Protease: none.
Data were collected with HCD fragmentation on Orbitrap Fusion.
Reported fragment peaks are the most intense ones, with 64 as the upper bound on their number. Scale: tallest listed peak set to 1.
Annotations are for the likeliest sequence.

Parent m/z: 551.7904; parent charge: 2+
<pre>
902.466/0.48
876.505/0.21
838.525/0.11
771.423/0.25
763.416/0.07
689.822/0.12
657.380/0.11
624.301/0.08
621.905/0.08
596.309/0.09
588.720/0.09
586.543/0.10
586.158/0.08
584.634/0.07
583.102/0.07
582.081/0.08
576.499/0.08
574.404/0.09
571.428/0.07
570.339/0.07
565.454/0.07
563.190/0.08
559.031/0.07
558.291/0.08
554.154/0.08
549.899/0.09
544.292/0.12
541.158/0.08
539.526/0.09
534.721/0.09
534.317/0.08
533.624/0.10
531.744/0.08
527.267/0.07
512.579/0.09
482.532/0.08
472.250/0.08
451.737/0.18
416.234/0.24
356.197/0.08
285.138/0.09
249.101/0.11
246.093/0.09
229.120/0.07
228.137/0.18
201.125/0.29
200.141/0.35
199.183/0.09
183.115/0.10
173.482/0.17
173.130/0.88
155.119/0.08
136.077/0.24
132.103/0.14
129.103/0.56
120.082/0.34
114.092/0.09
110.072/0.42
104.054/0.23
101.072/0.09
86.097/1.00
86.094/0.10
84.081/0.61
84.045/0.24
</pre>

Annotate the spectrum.
y1 +L = 132.103, y3 +HF = 416.234, y4 +Q = 544.292, y5 +I = 657.380, y6 +N = 771.423, y7 +M = 902.466, y7++ = 451.737, b2 +SL = 201.125, y1-H2O = 114.092, y4-NH3 = 527.267, b2-H2O = 183.115, a2 = 173.130, NI-CO internal = 200.141, NI internal = 228.137, MN internal = 246.093, HF internal = 285.138, NIQ internal = 356.197, immonium Q-NH3 = 84.045, immonium L/I = 86.097, immonium Q = 101.072, immonium M = 104.054, immonium H = 110.072, immonium F = 120.082

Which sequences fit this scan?
SLMNIQHFL
Confidence in the match: 0.99

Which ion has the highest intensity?
m/z 86.097 is identified as immonium L/I, representing the immonium ion of leucine or isoleucine.

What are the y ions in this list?
y1, y3, y4, y5, y6 and y7.

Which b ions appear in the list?
b2.